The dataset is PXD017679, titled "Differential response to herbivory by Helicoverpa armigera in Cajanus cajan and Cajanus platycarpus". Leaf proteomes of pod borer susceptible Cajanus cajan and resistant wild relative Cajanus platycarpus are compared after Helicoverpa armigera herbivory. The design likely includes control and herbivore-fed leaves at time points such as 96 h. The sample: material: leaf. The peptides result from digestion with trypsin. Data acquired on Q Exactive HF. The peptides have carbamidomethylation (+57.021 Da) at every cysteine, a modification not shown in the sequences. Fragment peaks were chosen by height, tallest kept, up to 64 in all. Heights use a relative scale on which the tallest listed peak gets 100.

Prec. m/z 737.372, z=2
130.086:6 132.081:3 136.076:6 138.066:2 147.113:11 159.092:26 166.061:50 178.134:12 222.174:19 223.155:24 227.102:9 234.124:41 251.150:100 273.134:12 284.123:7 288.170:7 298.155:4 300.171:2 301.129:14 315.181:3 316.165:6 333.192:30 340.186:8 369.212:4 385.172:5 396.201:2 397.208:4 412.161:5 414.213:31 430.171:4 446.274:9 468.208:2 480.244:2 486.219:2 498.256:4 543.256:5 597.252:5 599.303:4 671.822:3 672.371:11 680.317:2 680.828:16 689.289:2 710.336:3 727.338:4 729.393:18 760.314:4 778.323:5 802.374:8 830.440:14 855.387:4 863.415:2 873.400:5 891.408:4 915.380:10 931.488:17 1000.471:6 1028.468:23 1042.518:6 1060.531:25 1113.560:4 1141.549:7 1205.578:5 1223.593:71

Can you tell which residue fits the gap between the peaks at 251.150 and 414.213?
Gap 163.063: tyrosine (Y), residue mass 163.063.

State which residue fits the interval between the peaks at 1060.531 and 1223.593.
The gap comes to 163.062. The residue that fits is tyrosine (Y), residue mass 163.063.

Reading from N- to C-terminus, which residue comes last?
Lysine, symbol K.

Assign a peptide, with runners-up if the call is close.
1. IHYETTGPEIWK (confidence 0.99)

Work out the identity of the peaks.
y1-NH3 130.086 | imm(Y) 136.076 | y1 147.113 | imm(W) 159.092 | a2 223.155 | PE internal 227.102 | b2 251.150 | HY-CO internal 273.134 | GPE internal 284.123 | IW internal 300.171 | HY internal 301.129 | y2-H2O 315.181 | y2-NH3 316.165 | y2 333.192 | PEI internal 340.186 | TGPE internal 385.172 | b3-H2O 396.201 | GPEI internal 397.208 | HYE-H2O internal 412.161 | b3 414.213 | HYE internal 430.171 | y3 446.274 | b4 543.256 | y11-H2O^2 671.822 | y5 672.371 | y11^2 680.828 | b6-H2O 727.338 | y6 729.393 | b7 802.374 | y7 830.440 | y8 931.488 | a9 1000.471 | b9 1028.468 | y9-H2O 1042.518 | y9 1060.531 | a10 1113.560 | b10 1141.549 | y10-H2O 1205.578 | y10 1223.593

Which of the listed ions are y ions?
y1, y2, y3, y5, y6, y7, y8, y9, y10 and y11.

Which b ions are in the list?
b2, b3, b4, b7, b9 and b10.

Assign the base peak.
The peak at m/z 251.150 belongs to b2, i.e. the first 2 residues (IH), charge 1+.

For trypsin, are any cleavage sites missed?
Count: 0.